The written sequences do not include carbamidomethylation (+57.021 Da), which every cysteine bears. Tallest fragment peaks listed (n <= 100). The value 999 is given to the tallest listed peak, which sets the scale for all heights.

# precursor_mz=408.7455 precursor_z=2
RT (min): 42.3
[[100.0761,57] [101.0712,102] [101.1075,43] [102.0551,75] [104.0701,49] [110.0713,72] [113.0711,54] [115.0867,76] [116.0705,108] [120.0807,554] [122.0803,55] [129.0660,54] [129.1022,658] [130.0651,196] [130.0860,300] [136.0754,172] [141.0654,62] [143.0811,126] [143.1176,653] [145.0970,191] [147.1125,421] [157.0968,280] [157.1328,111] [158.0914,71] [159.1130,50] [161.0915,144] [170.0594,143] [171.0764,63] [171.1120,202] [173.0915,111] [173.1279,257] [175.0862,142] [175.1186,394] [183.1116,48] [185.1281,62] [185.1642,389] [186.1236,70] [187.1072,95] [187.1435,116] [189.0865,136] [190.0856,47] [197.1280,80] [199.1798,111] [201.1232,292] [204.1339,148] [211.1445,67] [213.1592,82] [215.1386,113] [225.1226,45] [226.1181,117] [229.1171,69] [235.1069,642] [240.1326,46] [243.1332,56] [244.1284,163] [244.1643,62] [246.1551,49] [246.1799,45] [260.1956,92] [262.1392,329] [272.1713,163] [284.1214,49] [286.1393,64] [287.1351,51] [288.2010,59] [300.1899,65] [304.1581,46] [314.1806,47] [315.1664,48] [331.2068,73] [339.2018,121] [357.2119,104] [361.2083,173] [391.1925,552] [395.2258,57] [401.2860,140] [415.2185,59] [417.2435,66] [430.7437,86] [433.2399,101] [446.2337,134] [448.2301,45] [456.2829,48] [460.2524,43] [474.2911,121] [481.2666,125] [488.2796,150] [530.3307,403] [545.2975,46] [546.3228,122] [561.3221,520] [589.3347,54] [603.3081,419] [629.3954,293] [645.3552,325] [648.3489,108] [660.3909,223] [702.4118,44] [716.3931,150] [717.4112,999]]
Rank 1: VGVSLVDK
Certainty: 0.99
Not ruled out: none
Modified residues: none; Formula: C36H65N9O12; Theoretical neutral mass: 815.4753 Da; Bonds covered: 7 of 7; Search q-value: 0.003; Protein match: D-3-phosphoglycerate dehydrogenase (AXG93_1333s1150, A0A176WQX5); Position in protein: 222-229; Taxon: Marchantia polymorpha; Observed mass: 815.476 Da; Specificity: one end was not made by the enzyme; Order not shown by the fragments: none
Assignments:
101.11 imm(K)
129.10 a2+
130.09 y1-NH3+
147.11 y1+
157.10 b2+
244.13 y2-H2O+
262.14 y2+
300.19 VSL internal
357.21 GVSL internal
361.21 y3+
415.22 SLVD internal
456.28 b5+
474.29 y4+
561.32 y5+
660.39 y6+
717.41 y7+

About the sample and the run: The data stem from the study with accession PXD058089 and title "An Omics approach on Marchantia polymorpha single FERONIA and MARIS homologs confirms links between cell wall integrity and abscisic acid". The specimen is from Marchantia polymorpha. The sample: run type: fraction series; material: thallus with rhizoids; pooled conditions: Tak-1, Tak-2, Mpfer-1, Mpmri-1; extract: strong cation exchange fractionation; fraction: SCX fraction 6. The enzyme used for digestion was trypsin. Instrument used: Q Exactive Plus. Fragmentation used: HCD.